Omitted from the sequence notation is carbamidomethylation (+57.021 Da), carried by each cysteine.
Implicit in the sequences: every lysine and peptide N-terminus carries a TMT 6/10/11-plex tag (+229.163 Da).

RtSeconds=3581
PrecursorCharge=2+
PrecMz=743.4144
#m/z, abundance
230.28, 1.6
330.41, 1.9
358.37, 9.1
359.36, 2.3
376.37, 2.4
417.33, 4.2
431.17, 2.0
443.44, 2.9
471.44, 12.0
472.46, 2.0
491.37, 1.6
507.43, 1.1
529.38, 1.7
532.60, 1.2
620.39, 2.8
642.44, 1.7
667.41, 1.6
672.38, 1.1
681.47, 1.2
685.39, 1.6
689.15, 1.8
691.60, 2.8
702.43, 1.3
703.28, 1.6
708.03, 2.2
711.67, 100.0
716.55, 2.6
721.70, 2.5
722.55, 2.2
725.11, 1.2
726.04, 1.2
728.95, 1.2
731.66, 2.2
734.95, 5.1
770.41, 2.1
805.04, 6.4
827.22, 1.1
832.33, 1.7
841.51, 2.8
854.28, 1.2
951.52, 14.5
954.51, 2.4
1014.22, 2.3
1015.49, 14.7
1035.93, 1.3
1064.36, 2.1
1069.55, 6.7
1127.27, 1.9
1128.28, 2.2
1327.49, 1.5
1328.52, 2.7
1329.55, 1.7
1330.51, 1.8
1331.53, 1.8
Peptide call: ELGLQAIDNQR
Estimated confidence: fairly high
Alternatives: none
Calculated mass: 1484.8150 Da; Backbone bonds with an ion: 4 of 10; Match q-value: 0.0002; Protein: ADP-ribosylation factor-like protein 10 (ARL10, Q8N8L6); Location: 201-211; Organism: Homo sapiens
Peak assignments:
* 358.37 = y6(2+)
* 1069.55 = b8
* 417.33 = y3
* 841.51 = b6
* 716.55 = y6
* 954.51 = b7
* 770.41 = b5

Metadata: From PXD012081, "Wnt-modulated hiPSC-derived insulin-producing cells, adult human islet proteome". Origin (species): Homo sapiens. Recorded for this sample: run type: fraction series; material: hiPSC-derived pancreatic endocrine cells and adult pancreatic islets (mixed in TMT pool); extract: basic pH reversed-phase peptide fraction. The sample was digested using trypsin. Tandem mass spectra were obtained on Orbitrap Fusion by means of CID fragmentation. Fragment m/z values are accurate only to about 0.5.